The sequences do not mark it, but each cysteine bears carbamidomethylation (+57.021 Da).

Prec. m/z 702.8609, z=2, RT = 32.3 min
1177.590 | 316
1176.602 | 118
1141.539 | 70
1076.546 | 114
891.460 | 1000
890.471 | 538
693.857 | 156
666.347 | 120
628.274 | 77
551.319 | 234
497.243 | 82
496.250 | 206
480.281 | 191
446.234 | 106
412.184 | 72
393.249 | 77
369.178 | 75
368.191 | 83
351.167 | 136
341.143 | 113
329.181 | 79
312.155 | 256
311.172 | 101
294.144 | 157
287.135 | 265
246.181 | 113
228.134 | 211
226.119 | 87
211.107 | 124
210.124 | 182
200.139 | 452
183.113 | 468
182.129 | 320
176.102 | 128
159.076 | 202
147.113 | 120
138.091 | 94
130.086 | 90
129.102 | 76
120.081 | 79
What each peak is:
  147.113 y1
  246.181 y2
  393.249 y3
  480.281 y4
  551.319 y5
  666.347 y6
  891.460 y8
  446.234 y8 2+
  1076.546 y10
  1177.590 y11
  228.134 b2
  329.181 b3
  129.102 y1-H2O
  130.086 y1-NH3
  210.124 b2-H2O
  211.107 b2-NH3
  311.172 b3-H2O
  312.155 b3-NH3
  368.191 b4-H2O
  369.178 b4-NH3
  496.250 b5-H2O
  497.243 b5-NH3
  1141.539 b11-H2O
  200.139 a2
  693.857 p-H2O 2+
  159.076 internal TG
  226.119 internal QP
  287.135 internal TGQ
  341.143 internal PQN(+0.98)
  412.184 internal PQN(+0.98)A
  120.081 imm(F)
Matches:
#1 QVTGQPQN(+0.98)ASFVK, probability 98%
PTMs: deamidation on N8; Theoretical neutral mass: 1403.7045 Da; Matched intensity: 73%; Backbone bonds with an ion: 9 of 12; Source protein: Torsin-1A-interacting protein 1 (TOR1AIP1, Q5JTV8); Protein's organism: Homo sapiens; Observed mass: 1403.707 Da

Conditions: The sample was obtained from Homo sapiens. enzyme=trypsin. Ion dissociation was performed by HCD.